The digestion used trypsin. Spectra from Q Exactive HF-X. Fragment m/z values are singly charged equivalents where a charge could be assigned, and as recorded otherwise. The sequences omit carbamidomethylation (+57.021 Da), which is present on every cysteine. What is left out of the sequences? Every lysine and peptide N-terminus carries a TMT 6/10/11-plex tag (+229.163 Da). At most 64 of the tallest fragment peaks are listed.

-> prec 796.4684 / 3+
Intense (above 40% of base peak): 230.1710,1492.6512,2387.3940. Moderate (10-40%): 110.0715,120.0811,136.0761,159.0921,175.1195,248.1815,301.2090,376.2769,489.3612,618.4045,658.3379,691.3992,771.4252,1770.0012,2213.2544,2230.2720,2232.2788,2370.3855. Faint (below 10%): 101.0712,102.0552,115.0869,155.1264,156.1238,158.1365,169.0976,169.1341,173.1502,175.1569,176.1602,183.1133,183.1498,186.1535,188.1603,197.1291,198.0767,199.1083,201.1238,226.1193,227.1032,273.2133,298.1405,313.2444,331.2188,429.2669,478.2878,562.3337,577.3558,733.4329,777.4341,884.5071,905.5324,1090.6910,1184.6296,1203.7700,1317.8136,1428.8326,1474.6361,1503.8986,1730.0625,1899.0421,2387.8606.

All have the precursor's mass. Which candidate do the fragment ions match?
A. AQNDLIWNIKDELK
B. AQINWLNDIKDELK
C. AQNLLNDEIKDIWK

Result: A, AQNDLIWNIKDELK.

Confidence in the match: 99%
What each peak is:
376.2769	y1
489.3612	y2
618.4045	y3
733.4329	y4
1090.6910	y5
1203.7700	y6
1317.8136	y7
1503.8986	y8
1730.0625	y10
301.2090	b1
429.2669	b2
658.3379	b4
771.4252	b5
884.5071	b6
1184.6296	b8
1770.0012	b11
1899.0421	b12
273.2133	a1
2387.3940	p
101.0712	Q immonium
102.0552	E immonium
159.0921	W immonium
230.1710	cleaved tag